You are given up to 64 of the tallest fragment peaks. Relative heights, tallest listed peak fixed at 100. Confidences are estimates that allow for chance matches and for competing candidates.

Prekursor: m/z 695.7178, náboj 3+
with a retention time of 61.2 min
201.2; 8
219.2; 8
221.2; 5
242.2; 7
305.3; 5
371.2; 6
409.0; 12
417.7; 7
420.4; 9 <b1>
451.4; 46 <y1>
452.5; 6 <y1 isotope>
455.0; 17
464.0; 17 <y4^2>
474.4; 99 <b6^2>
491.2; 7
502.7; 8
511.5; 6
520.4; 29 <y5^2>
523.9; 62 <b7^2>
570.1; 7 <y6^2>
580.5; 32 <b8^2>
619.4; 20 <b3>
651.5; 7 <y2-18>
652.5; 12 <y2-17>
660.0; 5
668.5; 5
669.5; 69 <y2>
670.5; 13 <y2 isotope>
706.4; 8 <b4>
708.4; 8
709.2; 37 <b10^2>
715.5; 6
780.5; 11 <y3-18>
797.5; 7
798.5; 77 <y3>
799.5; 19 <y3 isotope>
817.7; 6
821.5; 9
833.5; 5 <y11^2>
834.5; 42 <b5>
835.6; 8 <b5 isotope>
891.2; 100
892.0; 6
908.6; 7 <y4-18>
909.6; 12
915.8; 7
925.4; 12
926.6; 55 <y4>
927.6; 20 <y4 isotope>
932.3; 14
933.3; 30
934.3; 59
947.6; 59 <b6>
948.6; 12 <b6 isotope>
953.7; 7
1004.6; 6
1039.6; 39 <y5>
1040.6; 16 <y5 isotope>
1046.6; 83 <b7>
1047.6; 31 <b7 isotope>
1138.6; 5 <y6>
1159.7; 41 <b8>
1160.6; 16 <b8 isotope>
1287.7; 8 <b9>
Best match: (itraq8)-DAQSQLVLQEW(diox)K(itraq8)
P(correct): 90%
Chemical formula: C78[13C]14H149N23[15N]2O29; Monoisotopic mass: 2084.1363 Da; Share of listed intensity explained: 72%; Backbone bonds with an ion: 10 of 11; Measured neutral mass: 2084.132 Da

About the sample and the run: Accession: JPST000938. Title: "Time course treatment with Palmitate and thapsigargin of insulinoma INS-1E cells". The biological material was derived from Rattus rattus. The digest was prepared with trypsin. Acquisition: CID on LTQ Orbitrap Velos. Fragment masses are of low resolution, good to about 0.5 m/z.